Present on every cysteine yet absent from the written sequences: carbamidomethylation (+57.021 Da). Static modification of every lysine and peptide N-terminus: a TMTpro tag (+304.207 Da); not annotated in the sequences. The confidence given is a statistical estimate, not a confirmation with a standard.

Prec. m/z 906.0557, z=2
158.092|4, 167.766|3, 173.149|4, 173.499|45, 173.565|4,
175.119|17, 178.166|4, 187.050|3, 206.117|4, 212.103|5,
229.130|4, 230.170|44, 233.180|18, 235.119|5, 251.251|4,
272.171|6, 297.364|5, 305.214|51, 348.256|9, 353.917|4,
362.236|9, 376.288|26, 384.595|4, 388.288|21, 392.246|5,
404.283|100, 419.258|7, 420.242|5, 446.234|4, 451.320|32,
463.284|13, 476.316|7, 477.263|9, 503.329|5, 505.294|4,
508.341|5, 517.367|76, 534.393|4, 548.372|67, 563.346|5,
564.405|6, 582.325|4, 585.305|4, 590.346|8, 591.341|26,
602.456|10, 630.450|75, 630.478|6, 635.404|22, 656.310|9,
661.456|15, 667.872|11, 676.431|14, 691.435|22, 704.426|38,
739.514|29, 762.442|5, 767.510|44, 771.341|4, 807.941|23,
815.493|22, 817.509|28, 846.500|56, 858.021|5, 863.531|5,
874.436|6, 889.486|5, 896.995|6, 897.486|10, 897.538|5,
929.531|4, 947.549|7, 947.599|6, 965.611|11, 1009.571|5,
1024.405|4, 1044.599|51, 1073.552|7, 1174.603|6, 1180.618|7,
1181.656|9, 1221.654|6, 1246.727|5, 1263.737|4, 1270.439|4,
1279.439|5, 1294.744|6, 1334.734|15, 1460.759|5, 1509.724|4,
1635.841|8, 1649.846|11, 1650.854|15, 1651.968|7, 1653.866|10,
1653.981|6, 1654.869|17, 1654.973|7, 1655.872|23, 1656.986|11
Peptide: VILHPTPNSPK [99%]
Mods: only the fixed ones; Molecular formula: C71[13C]14H141N17[15N]4O21; Calculated mass: 1810.0962 Da; Mass error: +0.4 ppm; Explained intensity: 48%; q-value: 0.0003; From protein: Calcium-dependent secretion activator 1 (Cadps, Q62717); Species: Rattus norvegicus; Neutral mass: 1810.097 Da; Residues the ladder does not order: P7-N8
Ions assigned:
y1: 451.320
y2: 548.372
y3: 635.404
y5: 846.500
y6: 947.549
y7: 1044.599
y8: 1181.656
y9: 1294.744
b1: 404.283
b2: 517.367
b3: 630.450
b4: 767.510
b6: 965.611
b9: 1263.737
y6-H2O: 929.531
y8-H2O++: 582.325
b6-H2O: 947.599
a1: 376.288
a3: 602.456
a4: 739.514
parent-NH3++: 897.538
internal PN: 212.103
internal HP: 235.119
tag ion: 305.214

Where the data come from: The sample was sourced from Rattus norvegicus. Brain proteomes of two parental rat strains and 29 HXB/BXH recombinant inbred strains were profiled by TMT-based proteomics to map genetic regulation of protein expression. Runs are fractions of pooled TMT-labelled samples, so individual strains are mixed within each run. Conditions of this sample: material: whole brain. Proteins were subjected to digestion with trypsin. Data were collected with HCD fragmentation on Orbitrap Fusion.